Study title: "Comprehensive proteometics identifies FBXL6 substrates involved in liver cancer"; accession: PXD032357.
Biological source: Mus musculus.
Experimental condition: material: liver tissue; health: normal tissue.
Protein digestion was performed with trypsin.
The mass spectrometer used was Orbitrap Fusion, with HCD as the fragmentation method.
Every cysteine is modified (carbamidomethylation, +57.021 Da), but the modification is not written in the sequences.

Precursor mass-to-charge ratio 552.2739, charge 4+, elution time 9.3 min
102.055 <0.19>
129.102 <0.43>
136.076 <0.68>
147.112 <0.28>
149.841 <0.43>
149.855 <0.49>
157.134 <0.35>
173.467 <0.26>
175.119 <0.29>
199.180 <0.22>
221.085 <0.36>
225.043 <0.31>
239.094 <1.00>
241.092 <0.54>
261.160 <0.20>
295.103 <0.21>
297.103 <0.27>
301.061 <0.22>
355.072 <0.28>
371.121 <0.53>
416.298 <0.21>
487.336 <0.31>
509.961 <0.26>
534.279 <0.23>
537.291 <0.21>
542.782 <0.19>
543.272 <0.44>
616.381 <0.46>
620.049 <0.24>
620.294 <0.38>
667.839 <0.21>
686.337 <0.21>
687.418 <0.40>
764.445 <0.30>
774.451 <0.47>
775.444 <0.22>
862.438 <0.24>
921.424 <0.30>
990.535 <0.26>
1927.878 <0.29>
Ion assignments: 102.055 a1; 129.102 y1-H2O; 136.076 immonium Y; 147.112 y1; 416.298 y3; 487.336 y4; 616.381 y5; 667.839 y13^2+; 687.418 y6; 774.451 y7; 990.535 y9
Top candidate: ESK[GG]HLYEGSASESAEALRK [probable]
Chemical formula: C92H148N28O35
Theoretical neutral mass: 2205.0662 Da
Intensity explained: 29%
Bonds covered: 8 of 18
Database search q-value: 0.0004